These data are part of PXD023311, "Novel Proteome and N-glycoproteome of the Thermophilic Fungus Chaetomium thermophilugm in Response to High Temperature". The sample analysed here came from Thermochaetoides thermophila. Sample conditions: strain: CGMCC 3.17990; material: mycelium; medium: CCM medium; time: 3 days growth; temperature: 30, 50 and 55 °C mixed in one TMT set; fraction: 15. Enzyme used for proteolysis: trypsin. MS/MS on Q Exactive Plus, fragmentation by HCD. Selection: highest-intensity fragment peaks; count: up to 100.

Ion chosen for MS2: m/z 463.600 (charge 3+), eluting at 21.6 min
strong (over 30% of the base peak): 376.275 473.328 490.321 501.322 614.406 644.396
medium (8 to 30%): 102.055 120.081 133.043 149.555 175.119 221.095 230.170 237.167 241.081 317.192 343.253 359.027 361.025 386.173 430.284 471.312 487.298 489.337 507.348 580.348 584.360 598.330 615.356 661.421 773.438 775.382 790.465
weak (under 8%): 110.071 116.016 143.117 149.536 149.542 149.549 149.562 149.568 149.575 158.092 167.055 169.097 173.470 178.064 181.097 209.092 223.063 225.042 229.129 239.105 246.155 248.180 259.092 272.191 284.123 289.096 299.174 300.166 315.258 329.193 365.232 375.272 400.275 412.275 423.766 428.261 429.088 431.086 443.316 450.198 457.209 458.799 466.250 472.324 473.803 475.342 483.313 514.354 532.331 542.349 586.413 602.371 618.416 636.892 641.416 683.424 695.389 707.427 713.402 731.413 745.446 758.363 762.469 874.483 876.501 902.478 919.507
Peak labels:
- y1 +R, 175.12
- y2 +A, 246.16
- y3 +A, 317.19
- y5 +GI, 487.30
- y6 +Q, 615.36
- y7 +C[Carbamidomethyl], 775.38
- b1 +[TMT6plex]-L, 343.25
- b2 +S, 430.28
- b3 +A, 501.32
- b4 +I, 614.41
- y1-NH3, 158.09
- y2-NH3, 229.13
- y3-NH3, 300.17
- y6-NH3, 598.33
- y7-NH3, 758.36
- b2-H2O, 412.28
- b3-H2O, 483.31
- a1, 315.26
- a3, 473.33
- a4, 586.41
- immonium C(cam), 133.04
- intact tag, 230.17
Potential peptides:
1) [TMT6plex]-LSAIC[Carbamidomethyl]QGIAAR: high, 99%
Share of listed intensity explained: 43%; From protein: Aminoglycoside phosphotransferase domain-containing protein (CTHT_0003060, G0RZI3); Protein's organism: Chaetomium thermophilum; Measured neutral mass: 1387.778 Da; Order not fixed by the main ion series: G7-I8